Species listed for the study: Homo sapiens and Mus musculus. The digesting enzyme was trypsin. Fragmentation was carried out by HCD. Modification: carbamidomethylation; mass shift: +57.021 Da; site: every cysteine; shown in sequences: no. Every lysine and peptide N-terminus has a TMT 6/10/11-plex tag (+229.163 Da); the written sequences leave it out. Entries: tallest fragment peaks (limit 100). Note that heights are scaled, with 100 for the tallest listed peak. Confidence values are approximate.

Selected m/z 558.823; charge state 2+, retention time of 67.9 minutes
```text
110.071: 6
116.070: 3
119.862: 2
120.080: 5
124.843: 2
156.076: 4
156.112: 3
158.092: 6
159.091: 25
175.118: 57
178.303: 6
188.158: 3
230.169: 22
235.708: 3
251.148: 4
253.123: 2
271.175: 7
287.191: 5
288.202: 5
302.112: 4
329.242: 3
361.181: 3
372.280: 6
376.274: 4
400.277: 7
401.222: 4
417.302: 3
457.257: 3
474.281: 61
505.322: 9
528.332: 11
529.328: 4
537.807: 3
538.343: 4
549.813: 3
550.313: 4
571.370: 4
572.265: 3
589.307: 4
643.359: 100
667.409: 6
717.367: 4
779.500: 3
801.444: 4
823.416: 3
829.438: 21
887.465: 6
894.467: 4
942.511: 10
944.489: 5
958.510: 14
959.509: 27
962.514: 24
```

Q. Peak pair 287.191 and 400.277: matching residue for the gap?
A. The match is leucine or isoleucine (L/I): gap 113.086, residue mass 113.084.

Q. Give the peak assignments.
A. b(4) at 643.359, y(3) at 474.281, y(1) at 175.118, imm. W at 159.091, tag ion at 230.169, b(5) at 829.438, b(3) at 528.332, y(2)-NH3 at 271.175, b(2) at 400.277, a(2) at 372.280, y(1)-NH3 at 158.092, b(1) at 287.191, y(2) at 288.202, y(4) at 589.307, int. DW at 302.112, y(5) at 717.367, precursor-H2O²⁺ 13C at 550.313, a(5) at 801.444, y(3)-NH3 at 457.257, precursor-H2O²⁺ at 549.813

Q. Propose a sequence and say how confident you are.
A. GLQDWLR
Conf.: 99%

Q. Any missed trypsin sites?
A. The peptide contains none.

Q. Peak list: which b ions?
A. b1, b2, b3, b4 and b5.